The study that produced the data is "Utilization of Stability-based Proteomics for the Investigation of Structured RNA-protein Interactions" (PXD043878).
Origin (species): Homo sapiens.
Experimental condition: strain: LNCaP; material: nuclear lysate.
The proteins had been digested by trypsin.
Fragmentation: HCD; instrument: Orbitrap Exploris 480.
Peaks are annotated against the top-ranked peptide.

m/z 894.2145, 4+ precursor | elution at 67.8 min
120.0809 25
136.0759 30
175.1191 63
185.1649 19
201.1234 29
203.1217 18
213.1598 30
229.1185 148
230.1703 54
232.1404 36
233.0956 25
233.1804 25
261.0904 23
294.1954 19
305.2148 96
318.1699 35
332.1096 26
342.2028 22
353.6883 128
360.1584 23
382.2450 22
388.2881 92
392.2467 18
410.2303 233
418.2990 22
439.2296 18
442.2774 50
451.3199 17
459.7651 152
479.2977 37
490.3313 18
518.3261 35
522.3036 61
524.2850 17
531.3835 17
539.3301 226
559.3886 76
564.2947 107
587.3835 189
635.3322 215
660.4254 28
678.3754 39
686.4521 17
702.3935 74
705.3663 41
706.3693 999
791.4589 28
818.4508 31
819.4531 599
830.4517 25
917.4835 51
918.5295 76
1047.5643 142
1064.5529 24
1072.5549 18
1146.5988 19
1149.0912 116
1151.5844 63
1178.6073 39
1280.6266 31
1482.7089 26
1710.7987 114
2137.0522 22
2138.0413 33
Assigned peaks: 175.1191 [y1 +R], 232.1404 [y2 +G], 442.2774 [y4 +PL], 539.3301 [y5 +P], 702.3935 [y6 +Y], 830.4517 [y7 +Q], 917.4835 [y8 +S], 1064.5529 [y9 +F], 1151.5844 [y10 +S], 1280.6266 [y11 +E], 1482.7089 [y13 +CV], 1710.7987 [y15 +PM], 1149.0912 [y18^2 +PGK[+304.2071]], 392.2467 [b1 +[+304.2071]-S], 564.2947 [b3 +GD], 635.3322 [b4 +A], 706.3693 [b5 +A], 819.4531 [b6 +I], 918.5295 [b7 +V], 1047.5643 [b8 +E], 1178.6073 [b9 +M], 522.3036 [y5-NH3], 678.3754 [a5], 791.4589 [a6], 185.1649 [internal IV-CO], 201.1234 [internal VE-CO], 213.1598 [internal IV], 229.1185 [internal VE], 233.0956 [internal EM-CO], 261.0904 [internal EM], 332.1096 [internal PMC], 342.2028 [internal IVE], 360.1584 [internal VEM], 490.3313 [internal GK[+304.2071]], 587.3835 [internal PGK[+304.2071]], 686.4521 [internal VPGK[+304.2071]], 120.0809 [immonium F], 136.0759 [immonium Y], 305.2148 [whole tag]
Candidates:
- [+304.2071]-SGDAAIVEMVPGK[+304.2071]PMCVESFSQYPPLGR 99%
Mods: a TMTpro tag on the N-terminus and a TMTpro tag on K13 | Formula: C146[13C]14H255N35[15N]4O46S3 | Theoretical neutral mass: 3572.8327 Da | Precursor error: -1.1 ppm | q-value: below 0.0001 | Protein: Elongation factor 1-alpha 2 (EEF1A2, Q05639) | Location: 396-423 | Neutral mass: 3572.829 Da